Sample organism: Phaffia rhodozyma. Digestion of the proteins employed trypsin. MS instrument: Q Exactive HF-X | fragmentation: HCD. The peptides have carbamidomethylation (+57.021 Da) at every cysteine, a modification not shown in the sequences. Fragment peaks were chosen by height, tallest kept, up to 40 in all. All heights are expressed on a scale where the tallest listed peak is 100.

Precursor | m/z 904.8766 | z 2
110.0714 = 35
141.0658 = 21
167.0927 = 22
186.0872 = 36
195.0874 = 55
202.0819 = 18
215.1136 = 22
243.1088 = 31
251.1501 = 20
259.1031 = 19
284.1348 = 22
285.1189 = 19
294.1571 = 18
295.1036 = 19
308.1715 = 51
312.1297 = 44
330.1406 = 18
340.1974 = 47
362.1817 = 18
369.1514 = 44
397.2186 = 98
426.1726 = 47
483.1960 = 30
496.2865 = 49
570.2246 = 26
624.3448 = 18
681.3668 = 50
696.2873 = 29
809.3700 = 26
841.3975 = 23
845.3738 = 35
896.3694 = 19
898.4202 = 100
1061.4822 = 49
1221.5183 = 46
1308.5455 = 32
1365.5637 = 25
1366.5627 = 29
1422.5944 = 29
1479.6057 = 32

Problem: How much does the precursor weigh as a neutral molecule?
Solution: Neutral mass = 2 × (m/z − 1.00728) = 1807.739 Da.

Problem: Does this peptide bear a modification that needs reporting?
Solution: No, nothing to report.

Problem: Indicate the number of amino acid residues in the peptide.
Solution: A total of 20 residues.

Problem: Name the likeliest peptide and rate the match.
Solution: GGAGSGGGSCYGCGQVGHLA 99%

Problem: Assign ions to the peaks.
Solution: {"Imm-H": 110.0714, "int GH-CO": 167.0927, "b3": 186.0872, "int GH": 195.0874, "int GSG": 202.0819, "a4": 215.1136, "b4": 243.1088, "int HL": 251.1501, "int GSGG": 259.1031, "int VGH": 294.1571, "int GHL": 308.1715, "b5-H2O": 312.1297, "b5": 330.1406, "y3": 340.1974, "b6-H2O": 369.1514, "y4": 397.2186, "b7-H2O": 426.1726, "b8-H2O": 483.1960, "y5": 496.2865, "b9-H2O": 570.2246, "y6": 624.3448, "y7": 681.3668, "y8": 841.3975, "precursor-NH3++": 896.3694, "y9": 898.4202, "y10": 1061.4822, "y11": 1221.5183, "y12": 1308.5455, "y13": 1365.5637, "y13 isotope": 1366.5627, "y14": 1422.5944, "y15": 1479.6057}

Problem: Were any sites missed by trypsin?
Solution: Zero.